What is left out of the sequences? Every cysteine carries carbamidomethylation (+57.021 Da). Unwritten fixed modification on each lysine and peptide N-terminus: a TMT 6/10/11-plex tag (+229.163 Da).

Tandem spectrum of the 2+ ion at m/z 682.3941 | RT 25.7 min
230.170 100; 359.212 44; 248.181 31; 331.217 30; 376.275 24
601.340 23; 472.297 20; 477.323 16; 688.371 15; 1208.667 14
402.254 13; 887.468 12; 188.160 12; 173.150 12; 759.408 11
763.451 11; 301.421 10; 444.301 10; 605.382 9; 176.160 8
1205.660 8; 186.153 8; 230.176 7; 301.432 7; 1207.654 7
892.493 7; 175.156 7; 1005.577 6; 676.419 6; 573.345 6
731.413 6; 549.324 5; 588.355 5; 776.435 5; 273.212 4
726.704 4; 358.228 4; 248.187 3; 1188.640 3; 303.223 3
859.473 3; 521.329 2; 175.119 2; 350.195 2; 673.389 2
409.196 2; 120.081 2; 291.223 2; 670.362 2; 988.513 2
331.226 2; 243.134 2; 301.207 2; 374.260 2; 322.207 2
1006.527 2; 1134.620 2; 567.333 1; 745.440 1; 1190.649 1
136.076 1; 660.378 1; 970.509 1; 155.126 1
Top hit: EIESAQTK (almost certain)
Modifications: only the fixed ones; Elemental formula: C53[13C]8H104N12[15N]2O20; Calculated mass: 1362.7760 Da; Cleavages seen: 7 of 7; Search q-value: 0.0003; Species: Mus musculus
Ions assigned: 376.275: y1 +K; 477.323: y2 +T; 605.382: y3 +Q; 676.419: y4 +A; 763.451: y5 +S; 892.493: y6 +E; 1005.577: y7 +I; 359.212: b1 +E; 472.297: b2 +I; 601.340: b3 +E; 688.371: b4 +S; 759.408: b5 +A; 887.468: b6 +Q; 988.513: b7 +T; 588.355: y3-NH3; 745.440: y5-H2O; 670.362: b4-H2O; 970.509: b7-H2O; 331.217: a1; 444.301: a2; 573.345: a3; 660.378: a4; 731.413: a5; 859.473: a6; 673.389: parent-H2O²⁺; 243.134: internal IE; 230.170: tag ion

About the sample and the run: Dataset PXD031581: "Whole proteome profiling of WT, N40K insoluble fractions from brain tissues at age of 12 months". Sample origin: Mus musculus. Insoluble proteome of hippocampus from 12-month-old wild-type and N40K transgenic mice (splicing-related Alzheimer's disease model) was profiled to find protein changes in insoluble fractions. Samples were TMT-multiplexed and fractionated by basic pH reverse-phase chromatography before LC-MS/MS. Conditions of this sample: run type: fraction series; material: hippocampus; time: 12 months of age; extract: RIPA-insoluble fraction (8 M urea, 2% SDS); tmt mix: wild type and N40K transgenic; fraction: 29. Proteolysis: trypsin. Mass spectrometer Q Exactive HF, fragmentation HCD.